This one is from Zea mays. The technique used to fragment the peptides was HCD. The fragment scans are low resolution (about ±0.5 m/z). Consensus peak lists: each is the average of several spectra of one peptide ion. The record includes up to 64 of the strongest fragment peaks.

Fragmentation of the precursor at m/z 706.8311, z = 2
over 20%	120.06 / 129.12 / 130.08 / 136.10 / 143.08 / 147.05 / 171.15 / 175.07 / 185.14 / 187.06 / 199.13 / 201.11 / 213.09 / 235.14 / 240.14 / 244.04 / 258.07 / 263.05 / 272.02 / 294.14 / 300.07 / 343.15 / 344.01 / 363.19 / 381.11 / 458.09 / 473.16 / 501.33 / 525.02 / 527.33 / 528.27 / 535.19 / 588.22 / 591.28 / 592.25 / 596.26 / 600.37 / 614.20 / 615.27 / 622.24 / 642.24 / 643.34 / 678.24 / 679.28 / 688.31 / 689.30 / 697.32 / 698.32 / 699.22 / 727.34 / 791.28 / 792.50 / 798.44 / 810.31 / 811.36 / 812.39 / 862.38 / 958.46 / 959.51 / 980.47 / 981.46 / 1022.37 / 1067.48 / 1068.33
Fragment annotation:
  147.05 y(1)+
  294.14 y(2)+
  381.11 y(3)+
  591.28 y(5)+
  678.24 y(6)+
  791.28 y(7)+
  862.38 y(8)+
  1022.37 y(9)+
  263.05 b(2)+
  622.24 b(5)+
  235.14 a(2)+
  363.19 a(3)+ or y(3)-H2O+
  592.25 y(5)+ isotope
  679.28 y(6)+ isotope
Sequences that fit:
1. FDQC(+57.02)AISPLSM(+15.99)K [0.99]
Modified residues: carbamidomethylation on C4 and oxidation on M11 | Formula: C60H97N15O20S2 | Calculated mass: 1411.6476 Da | Intensity explained: 25% | Backbone bonds with an ion: 9 of 11 | Order not shown by the fragments: F1-D2, P8-L9